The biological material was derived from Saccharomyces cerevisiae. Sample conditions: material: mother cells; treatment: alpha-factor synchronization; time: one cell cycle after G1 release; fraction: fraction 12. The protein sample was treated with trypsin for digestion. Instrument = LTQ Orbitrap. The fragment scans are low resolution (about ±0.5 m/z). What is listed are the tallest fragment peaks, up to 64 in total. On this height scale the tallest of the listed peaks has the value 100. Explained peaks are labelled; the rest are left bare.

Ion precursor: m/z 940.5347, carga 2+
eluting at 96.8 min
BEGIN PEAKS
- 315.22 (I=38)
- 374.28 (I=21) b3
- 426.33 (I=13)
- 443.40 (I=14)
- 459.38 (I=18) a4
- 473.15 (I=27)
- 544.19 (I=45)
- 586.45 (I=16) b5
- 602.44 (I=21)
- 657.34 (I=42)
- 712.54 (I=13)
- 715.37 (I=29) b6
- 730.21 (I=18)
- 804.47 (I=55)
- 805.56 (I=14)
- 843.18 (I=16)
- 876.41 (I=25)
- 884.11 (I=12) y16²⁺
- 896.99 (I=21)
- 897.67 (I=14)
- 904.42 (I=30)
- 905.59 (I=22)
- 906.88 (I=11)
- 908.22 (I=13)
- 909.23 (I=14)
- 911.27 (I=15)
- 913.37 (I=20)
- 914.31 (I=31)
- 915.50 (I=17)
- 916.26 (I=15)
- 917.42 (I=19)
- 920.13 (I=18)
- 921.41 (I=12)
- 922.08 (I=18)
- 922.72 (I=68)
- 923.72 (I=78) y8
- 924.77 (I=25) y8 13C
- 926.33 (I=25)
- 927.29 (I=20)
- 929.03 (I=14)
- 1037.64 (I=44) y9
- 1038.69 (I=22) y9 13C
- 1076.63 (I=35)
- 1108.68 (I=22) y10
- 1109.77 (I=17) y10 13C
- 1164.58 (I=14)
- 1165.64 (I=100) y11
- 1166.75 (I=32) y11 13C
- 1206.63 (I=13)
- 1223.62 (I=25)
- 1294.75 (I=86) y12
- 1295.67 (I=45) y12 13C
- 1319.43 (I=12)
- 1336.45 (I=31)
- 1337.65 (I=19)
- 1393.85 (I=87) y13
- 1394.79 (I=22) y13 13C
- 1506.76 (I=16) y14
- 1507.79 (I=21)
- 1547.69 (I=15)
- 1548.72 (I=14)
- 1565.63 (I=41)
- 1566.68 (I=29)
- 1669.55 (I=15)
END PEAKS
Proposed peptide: IPYIVEGANLFITQPAK(+6) (near certain, 99%)
Modified residues: a heavy SILAC label on K17; Chemical formula: C83[13C]6H140N20O24; Calculated monoisotopic mass: 1879.0551 Da; Share of listed intensity explained: 40%; Bond coverage: 8 of 16; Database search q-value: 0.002; Source protein: NAD-specific glutamate dehydrogenase (GDH2, P33327); Residues: 885-901; Protein's organism: Saccharomyces cerevisiae